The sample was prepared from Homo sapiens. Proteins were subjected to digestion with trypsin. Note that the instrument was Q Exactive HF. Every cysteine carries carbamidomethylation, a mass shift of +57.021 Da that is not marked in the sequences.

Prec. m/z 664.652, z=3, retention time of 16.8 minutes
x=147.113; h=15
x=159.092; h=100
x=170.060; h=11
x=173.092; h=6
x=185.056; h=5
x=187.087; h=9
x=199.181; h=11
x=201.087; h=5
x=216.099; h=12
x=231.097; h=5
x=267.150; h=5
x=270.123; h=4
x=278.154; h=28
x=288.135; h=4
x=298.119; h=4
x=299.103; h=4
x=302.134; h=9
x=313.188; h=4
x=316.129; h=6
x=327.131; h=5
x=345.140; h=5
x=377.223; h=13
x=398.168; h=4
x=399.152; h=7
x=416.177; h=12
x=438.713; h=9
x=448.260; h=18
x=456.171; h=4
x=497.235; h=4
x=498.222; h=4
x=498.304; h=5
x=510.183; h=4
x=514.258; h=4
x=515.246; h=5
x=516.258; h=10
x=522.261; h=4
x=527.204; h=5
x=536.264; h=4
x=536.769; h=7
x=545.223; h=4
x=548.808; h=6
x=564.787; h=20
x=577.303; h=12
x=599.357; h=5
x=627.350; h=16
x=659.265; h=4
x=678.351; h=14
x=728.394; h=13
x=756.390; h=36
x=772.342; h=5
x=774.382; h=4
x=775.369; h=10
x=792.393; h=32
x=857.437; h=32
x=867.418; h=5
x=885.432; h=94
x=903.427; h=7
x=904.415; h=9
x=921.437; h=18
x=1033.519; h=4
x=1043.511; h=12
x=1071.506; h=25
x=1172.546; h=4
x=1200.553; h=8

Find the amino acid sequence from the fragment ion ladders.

Precursor: m/z 664.652; charge: 3+; neutral mass: 1990.934 Da.

y ladder as read from the C-terminus, with water plus a proton (19.018) as the base:
y1 147.113: +128.095 = K
y2 278.154: +131.041 = M
y3 377.223: +99.069 = V
y4 448.260: +71.037 = A
y5 577.303: +129.043 = E
y6 678.351: +101.048 = T
y7 792.393: +114.042 = N
y8 921.437: +129.044 = E
Gap from the last y ion to MH+: 1070.50 = a gap that this step does not resolve

b ions in order from the N-terminus, measured from a proton (1.007):
b 498.304: +497.297 = a gap that this step does not resolve
b 627.350: +129.046 = E
b 756.390: +129.040 = E
b 885.432: +129.042 = E
b 1071.506: +186.074 = W
b 1200.553: +129.047 = E

These singly charged ions give only part of the sequence: [497.297]EEEWENTEAVMK.

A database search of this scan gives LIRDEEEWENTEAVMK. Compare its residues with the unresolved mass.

The gap of 497.297 is LIRD, calculated 497.296.
Total: 1990.931 Da calculated, 1990.934 Da from the precursor.

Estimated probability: 0.99
Assignments: y1 147.113, W immonium 159.092, int(EA-CO) 173.092, a2 199.181, int(EA) 201.087, int(NT) 216.099, int(TE) 231.097, y2 278.154, int(EW-CO) 288.135, int(EW-H2O) 298.119, int(TEA) 302.134, int(EW) 316.129, int(ENT-H2O) 327.131, int(ENT) 345.140, y3 377.223, int(NTEA) 416.177, y4 448.260, b4 498.304, b8²⁺ 536.264, y5 577.303, a5 599.357, b5 627.350, y6 678.351, a6 728.394, b6 756.390, y7-H2O 774.382, y7-NH3 775.369, y7 792.393, a7 857.437, b7-H2O 867.418, b7 885.432, y8-H2O 903.427, y8-NH3 904.415, y8 921.437, a8 1043.511, b8 1071.506, b9 1200.553